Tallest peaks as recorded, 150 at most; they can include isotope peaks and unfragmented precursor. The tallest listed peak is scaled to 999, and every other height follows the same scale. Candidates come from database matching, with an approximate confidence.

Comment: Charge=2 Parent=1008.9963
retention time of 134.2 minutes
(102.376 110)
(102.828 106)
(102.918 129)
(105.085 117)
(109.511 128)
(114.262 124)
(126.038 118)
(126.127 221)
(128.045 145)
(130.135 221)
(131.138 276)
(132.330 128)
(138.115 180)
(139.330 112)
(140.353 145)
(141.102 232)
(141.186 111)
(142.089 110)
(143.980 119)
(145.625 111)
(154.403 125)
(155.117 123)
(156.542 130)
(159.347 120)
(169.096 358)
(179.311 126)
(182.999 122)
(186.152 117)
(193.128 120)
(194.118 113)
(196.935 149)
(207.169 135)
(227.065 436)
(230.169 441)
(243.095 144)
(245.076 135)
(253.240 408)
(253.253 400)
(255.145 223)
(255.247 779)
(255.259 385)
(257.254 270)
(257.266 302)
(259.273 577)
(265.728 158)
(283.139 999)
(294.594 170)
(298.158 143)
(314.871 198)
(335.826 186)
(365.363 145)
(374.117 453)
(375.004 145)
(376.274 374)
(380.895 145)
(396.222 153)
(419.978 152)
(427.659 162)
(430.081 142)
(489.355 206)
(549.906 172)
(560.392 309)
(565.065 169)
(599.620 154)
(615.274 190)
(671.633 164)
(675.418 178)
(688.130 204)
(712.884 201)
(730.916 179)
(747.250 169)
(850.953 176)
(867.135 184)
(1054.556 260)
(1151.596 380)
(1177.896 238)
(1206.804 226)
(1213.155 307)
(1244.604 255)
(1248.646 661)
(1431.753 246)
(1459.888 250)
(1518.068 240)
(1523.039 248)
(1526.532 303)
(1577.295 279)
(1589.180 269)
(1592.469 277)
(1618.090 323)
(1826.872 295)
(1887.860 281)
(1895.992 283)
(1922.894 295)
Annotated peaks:
y1 +K(tmt) 376.274
y2 +I 489.355
y3 +A 560.392
y4 +D 675.418
y7 +SYE 1054.556
y8 +P 1151.596
y9 +P 1248.646
b2 +(ac)-SD 245.076
b3 +E 374.117
b2-H2O 227.065
tag ion 230.169
reporter 126.127
reporter 130.135
reporter 131.138
Best match: (ac)-SDEPANLPPSYEDAIK(tmt) 99%
Modified residues: acetylation on the N-terminus and a TMT 6/10/11-plex tag on K16
Chemical formula: C86[13C]4H138N19[15N]O32
Monoisotopic mass: 2015.9891 Da
Error: -5.5 ppm
Matched intensity: 21%
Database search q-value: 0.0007
From protein: Uncharacterized protein (MGAL_10B055734, A0A8B6GNQ4)
Location: 2-17
Organism: Mytilus galloprovincialis

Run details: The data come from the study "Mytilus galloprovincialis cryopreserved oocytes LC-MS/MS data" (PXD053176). Species of origin: Mytilus galloprovincialis. Experimental condition: material: oocytes; multiplexed conditions: seawater control, DMSO 1.5 M, ethylene glycol 1.5 M, each cryoprotectant with flash freezing or monitored slow freezing; fraction: 1. Protein digestion was performed with trypsin. The instrument was LTQ Orbitrap Elite.